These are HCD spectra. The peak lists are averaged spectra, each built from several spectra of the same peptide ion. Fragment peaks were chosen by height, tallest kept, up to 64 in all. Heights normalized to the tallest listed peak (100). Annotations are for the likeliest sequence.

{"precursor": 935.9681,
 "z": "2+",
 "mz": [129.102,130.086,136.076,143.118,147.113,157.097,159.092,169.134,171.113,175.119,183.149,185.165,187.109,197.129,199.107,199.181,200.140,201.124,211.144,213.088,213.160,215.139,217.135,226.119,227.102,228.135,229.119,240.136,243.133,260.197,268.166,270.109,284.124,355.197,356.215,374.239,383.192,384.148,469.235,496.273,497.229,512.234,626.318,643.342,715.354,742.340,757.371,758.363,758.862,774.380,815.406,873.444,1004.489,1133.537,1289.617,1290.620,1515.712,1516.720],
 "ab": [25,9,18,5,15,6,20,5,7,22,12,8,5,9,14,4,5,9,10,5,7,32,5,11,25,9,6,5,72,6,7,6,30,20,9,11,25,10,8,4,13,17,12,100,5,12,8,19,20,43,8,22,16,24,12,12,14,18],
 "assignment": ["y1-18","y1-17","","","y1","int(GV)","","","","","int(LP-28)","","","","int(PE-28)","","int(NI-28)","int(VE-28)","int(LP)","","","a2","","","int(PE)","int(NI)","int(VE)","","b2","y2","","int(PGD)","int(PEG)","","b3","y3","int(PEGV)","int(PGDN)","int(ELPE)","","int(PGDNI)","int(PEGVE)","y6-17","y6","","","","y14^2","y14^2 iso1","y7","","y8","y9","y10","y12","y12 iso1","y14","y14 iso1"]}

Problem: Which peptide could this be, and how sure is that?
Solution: IELPEGVEMVMPGDNIK, probability 0.99

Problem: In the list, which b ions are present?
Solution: b2 and b3.

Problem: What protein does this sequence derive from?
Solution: Elongation factor Tu 2 (tufB, P0CE48), residues 342 to 358; the same sequence is also encoded elsewhere (other genes: 1).

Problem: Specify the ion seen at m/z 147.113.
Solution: That's y1 at m/z 147.113, in other words the last residue (K), charge 1+.